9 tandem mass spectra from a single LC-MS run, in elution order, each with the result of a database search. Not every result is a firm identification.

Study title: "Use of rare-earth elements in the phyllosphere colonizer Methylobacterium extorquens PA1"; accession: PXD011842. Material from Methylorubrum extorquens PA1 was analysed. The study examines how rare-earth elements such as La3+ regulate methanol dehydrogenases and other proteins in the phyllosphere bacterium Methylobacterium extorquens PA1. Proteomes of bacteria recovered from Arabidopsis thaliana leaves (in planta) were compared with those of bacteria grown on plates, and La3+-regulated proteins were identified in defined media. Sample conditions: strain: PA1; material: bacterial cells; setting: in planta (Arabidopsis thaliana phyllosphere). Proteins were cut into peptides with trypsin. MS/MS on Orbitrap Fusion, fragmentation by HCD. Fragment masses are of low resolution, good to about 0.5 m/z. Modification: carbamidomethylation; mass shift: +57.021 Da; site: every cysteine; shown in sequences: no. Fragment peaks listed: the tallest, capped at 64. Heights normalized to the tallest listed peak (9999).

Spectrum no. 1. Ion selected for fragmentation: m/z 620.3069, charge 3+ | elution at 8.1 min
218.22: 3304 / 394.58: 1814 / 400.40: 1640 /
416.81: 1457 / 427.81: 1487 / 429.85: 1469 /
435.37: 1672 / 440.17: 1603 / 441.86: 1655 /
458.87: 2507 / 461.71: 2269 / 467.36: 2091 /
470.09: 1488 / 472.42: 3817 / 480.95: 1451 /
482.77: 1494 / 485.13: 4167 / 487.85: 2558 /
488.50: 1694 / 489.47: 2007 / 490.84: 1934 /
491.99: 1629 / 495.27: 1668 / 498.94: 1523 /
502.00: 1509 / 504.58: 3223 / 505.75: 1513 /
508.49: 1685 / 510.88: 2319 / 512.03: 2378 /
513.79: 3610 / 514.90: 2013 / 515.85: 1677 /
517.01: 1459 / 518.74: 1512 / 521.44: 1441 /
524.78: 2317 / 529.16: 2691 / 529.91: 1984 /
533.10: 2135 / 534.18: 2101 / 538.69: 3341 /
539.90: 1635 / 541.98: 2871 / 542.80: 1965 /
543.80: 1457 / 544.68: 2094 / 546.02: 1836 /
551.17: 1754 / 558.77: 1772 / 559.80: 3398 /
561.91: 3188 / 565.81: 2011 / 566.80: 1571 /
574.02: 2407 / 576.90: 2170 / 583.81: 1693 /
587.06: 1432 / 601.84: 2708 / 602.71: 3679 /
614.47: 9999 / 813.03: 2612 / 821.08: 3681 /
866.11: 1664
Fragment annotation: nothing assigned
What it could be: unknown

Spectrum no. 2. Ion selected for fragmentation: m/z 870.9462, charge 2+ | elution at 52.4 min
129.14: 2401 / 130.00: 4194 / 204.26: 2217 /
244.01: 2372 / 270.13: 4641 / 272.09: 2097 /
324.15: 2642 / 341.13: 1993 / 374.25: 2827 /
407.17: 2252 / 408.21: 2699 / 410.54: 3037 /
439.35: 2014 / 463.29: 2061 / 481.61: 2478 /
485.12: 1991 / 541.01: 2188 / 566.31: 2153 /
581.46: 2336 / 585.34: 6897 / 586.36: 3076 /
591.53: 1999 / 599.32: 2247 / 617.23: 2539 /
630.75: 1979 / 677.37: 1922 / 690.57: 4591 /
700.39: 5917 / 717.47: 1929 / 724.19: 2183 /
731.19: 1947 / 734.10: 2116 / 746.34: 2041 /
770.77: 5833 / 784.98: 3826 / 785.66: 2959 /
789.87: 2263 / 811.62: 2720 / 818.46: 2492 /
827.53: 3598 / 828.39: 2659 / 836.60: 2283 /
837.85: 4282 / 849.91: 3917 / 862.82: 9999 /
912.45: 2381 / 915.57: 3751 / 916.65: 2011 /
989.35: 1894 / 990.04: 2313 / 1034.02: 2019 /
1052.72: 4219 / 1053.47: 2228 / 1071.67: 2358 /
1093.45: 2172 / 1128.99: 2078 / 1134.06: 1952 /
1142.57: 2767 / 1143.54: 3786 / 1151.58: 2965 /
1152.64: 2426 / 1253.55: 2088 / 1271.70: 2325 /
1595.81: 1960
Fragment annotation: y5 (585.34) | y9 (1071.67) | y10 +A (1142.57) | y14^2 (784.98) | b2 +[Carbamyl]-EA (244.01) | b5 +VKQ (599.32) | b8 +AQN (912.45) | b11 +LMP (1253.55) | b5-18 (581.46) | p-17^2 (862.82) | y5+i (586.36)
What it could be:
  [Carbamyl]-EAVKQAQNLMPQQGR | 50%

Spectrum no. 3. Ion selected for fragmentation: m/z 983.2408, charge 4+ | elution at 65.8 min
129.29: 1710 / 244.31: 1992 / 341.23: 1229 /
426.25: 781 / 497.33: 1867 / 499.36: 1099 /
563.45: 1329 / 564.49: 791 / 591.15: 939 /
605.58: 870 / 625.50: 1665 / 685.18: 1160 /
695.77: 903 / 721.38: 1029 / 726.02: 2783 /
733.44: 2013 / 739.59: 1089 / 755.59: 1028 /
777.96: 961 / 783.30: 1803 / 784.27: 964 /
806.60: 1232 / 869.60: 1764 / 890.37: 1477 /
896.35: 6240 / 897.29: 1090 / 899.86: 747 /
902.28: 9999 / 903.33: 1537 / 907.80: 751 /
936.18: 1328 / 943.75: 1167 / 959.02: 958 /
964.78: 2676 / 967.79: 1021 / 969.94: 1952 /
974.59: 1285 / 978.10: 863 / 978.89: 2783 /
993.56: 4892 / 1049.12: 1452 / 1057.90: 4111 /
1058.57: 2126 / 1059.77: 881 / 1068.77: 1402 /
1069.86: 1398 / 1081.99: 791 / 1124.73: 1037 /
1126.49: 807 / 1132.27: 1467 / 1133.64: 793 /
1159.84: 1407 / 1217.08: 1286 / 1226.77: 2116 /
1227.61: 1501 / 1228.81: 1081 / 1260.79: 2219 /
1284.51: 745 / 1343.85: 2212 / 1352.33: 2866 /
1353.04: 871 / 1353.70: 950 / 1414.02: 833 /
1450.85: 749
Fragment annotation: y2 +PK (244.31) | y11 (1124.73) | y13 +ND (1353.70) | y14 +P (1450.85) | y14^2 (726.02) | y19^2 (993.56) | y20^2 +E (1057.90) | y23^2 +NGF (1217.08) | y24^2 +S (1260.79) | y26^2 +PS (1353.04) | y26^3 (902.28) | b3 +KLV (341.23) | b5 +GV (497.33) | b6 +Q (625.50) | b8 +IM (869.60) | b9^2 +Q (499.36) | b10 +A (1068.77) | b12 +GT (1226.77) | b16^2 (806.60) | y4-18 (426.25) | y20-18^2 (1049.12) | y26-18^2 (1343.85) | y26-18^3 (896.35) | b12+i (1227.61)
What it could be:
  KLVGVQIMQAGTPSSNGFEGSLYN[Deamidated]PNDGKTYSGSVTPK | 85%
  KLVGVQIMQAGTPSSNGFEGSLYNPNDGKTYSGSVTPK with an M+1 precursor | 5%

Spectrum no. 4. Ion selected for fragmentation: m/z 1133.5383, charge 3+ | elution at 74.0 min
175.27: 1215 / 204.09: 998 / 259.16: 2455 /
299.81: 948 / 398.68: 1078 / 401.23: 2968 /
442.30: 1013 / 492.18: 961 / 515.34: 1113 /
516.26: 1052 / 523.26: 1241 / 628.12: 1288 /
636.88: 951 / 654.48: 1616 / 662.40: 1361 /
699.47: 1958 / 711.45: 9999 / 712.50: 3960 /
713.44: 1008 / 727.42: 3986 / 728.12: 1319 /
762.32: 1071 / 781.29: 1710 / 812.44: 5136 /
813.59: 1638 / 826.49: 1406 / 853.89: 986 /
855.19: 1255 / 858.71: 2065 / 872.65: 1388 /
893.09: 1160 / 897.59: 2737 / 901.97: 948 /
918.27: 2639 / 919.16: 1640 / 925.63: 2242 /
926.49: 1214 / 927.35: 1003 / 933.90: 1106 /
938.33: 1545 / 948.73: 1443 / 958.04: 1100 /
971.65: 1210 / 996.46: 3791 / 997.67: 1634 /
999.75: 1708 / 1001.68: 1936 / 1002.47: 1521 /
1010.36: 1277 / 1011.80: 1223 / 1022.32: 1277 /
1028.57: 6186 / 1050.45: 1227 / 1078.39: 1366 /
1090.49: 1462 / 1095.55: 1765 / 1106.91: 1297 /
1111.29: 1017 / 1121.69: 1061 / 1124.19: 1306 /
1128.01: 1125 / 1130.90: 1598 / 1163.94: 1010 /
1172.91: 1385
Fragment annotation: nothing assigned
What it could be: unknown

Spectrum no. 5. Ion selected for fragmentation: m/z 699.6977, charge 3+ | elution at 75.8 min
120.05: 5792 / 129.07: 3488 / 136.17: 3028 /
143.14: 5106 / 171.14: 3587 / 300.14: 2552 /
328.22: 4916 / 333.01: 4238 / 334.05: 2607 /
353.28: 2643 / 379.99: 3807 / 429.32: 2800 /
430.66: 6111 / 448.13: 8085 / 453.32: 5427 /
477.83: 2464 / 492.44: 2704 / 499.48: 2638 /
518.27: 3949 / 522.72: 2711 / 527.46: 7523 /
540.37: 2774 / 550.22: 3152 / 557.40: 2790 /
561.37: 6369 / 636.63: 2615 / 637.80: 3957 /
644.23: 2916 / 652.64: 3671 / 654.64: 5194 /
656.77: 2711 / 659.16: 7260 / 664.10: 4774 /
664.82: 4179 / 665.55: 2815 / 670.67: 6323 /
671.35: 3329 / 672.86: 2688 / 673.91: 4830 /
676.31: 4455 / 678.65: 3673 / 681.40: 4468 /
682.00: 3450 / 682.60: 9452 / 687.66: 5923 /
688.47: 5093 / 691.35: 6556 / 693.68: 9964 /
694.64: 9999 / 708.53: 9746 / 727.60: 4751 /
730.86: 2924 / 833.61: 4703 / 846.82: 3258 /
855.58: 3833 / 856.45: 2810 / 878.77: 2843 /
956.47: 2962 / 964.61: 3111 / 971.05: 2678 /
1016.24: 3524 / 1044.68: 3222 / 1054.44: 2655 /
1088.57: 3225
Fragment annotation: y3 +GEK (333.01) | y4 +N[Deamidated] (448.13) | y5 +I (561.37) | y6 +F (708.53) | y7 +F (855.58) | y8 +T (956.47) | y9^2 +P (527.46) | b2 +GL (171.14) | b7 (727.60) | b10 +EST (1044.68) | b10^2 (522.72) | a2 (143.14) | Imm-F (120.05)
What it could be:
  GLDTLKVESTPTFFIN[Deamidated]GEK | 95%

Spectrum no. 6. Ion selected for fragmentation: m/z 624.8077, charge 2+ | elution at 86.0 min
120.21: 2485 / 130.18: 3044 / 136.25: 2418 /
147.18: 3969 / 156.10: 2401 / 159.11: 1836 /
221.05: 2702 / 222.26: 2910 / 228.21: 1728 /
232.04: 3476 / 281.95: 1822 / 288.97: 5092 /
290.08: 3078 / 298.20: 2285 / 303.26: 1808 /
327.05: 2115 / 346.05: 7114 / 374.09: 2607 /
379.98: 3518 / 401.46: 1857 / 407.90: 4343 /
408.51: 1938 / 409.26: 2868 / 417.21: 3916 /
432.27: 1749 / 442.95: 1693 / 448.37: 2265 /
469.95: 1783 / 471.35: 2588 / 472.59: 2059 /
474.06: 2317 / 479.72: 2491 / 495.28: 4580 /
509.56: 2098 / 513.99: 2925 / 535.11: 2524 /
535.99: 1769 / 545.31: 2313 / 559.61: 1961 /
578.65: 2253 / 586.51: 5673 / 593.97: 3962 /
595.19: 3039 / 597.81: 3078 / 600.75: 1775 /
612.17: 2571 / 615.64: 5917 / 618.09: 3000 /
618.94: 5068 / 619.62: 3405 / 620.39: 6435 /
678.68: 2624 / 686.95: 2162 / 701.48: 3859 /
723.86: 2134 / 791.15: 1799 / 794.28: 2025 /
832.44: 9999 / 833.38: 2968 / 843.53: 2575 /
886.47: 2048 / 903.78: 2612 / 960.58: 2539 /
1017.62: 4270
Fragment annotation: y1 +K (147.18) | y3 +GV (303.26) | y4 +A (374.09) | y6 +LV (586.51) | y7 +D (701.48) | y8 +M (832.44) | y9 +A (903.78) | y10 +G (960.58) | y11 +G (1017.62) | y11^2 (509.56) | b2 +[Carbamyl]-GM (232.04) | b3 +G (288.97) | b4 +G (346.05) | b5 +A (417.21) | y2-18 (228.21) | y9-17 (886.47) | p-18^2 (615.64) | y8+i (833.38)
What it could be:
  [Carbamyl]-GMGGAMDLVAGVK | 90%

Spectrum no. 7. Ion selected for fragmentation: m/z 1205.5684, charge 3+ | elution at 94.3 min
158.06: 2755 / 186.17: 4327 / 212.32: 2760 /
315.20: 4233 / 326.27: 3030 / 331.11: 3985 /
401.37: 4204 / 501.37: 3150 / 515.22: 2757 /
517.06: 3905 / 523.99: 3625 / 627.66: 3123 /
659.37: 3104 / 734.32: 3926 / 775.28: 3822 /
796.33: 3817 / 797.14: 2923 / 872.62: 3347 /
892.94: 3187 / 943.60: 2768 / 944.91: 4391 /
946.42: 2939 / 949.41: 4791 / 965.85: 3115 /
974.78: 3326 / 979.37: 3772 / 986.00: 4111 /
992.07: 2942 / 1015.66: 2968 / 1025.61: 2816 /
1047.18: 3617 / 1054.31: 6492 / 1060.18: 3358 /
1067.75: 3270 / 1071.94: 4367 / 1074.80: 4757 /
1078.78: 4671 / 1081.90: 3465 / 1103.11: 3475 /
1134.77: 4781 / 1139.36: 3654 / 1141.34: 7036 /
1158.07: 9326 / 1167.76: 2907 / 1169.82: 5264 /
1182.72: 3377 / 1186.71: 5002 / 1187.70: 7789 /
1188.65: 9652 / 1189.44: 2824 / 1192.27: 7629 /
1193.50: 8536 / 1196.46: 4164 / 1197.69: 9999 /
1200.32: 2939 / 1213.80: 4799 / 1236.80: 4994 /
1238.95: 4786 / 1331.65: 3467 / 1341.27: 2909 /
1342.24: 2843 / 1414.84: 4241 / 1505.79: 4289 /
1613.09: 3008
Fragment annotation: y18^2 (943.60) | y24^2 (1238.95) | y28^3 (986.00) | b2 +NA (186.17) | b3 +E (315.20) | b5 +MA (517.06) | b7 +AA (659.37) | b19^2 (974.78) | a2 or y1-17 (158.06)
What it could be:
  NAEMAAAQFGFTTAGLFGYSHITGGYAGGQAEYVR with an M+1 precursor | 30%

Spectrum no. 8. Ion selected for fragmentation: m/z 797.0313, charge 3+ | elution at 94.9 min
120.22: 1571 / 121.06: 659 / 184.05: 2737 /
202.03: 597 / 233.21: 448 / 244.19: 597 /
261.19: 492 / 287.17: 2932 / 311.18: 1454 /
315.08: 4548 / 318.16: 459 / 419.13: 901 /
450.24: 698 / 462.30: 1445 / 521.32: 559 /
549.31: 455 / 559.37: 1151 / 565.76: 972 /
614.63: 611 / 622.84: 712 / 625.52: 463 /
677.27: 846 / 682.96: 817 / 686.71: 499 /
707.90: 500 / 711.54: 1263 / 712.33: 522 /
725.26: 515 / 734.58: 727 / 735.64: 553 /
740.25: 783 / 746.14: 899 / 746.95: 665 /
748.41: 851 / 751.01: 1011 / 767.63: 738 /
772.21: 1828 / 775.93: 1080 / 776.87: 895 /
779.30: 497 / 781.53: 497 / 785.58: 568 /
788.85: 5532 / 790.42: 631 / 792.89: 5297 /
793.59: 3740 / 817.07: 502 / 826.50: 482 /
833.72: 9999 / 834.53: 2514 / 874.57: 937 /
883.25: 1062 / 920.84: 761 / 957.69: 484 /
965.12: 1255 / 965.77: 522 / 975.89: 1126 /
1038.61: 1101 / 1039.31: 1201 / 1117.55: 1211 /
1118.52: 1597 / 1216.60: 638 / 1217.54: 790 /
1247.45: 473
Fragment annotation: y3 +PFR (419.13) | y5 +YE (711.54) | y6 +D (826.50) | y8 +CM (1117.55) | y8^2 (559.37) | y9 +V (1216.60) | y10^2 +H (677.27) | y11^2 +N (734.58) | y13^2 +PT (833.72) | y14^2 +V (883.25) | b2 +[Carbamyl]-TG (202.03) | b3 +L (315.08) | b4 +F (462.30) | b5 +Y (625.52) | y12-18^2 (775.93) | b2-18 (184.05) | b12-18^2 (707.90) | a3 (287.17) | a7 (793.59) | Imm-F (120.22)
What it could be:
  [Carbamyl]-TGLFYVPTNHVCMDYEPFR | 90%

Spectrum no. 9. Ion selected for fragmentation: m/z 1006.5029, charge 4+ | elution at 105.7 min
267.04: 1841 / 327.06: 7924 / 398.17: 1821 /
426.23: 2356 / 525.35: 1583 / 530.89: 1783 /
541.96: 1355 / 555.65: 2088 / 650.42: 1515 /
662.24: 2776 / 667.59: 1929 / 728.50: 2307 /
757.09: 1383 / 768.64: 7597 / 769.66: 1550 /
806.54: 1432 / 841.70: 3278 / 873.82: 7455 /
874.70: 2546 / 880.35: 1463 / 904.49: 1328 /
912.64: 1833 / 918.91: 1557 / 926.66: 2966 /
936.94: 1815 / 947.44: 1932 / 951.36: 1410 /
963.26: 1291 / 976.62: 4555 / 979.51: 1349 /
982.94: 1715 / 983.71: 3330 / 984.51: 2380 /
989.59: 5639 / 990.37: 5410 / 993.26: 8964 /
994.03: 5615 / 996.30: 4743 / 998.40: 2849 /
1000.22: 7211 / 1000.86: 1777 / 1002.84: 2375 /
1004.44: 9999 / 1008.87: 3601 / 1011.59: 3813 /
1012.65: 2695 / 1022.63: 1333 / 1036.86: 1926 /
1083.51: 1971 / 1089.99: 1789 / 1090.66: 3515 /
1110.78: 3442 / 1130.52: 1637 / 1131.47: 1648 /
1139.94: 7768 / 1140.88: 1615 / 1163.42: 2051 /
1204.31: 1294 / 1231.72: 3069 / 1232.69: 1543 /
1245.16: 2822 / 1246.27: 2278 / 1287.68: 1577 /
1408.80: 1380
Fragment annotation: y5 (728.50) | y6 +I (841.70) | y8 +GL (1011.59) | y9 +V (1110.78) | y13^2 (768.64) | y15^2 +PL (873.82) | y17^2 +YV (1004.44) | b9 (1130.52) | b16^2 (951.36) | b17^2 +D (1008.87) | b18^2 +Y (1089.99) | b19^2 +V (1139.94) | y8+i (1012.65)
What it could be:
  FFDWAYKN[Deamidated]GDKLATELDYVPLPDNVVGLIHEEWK | 80%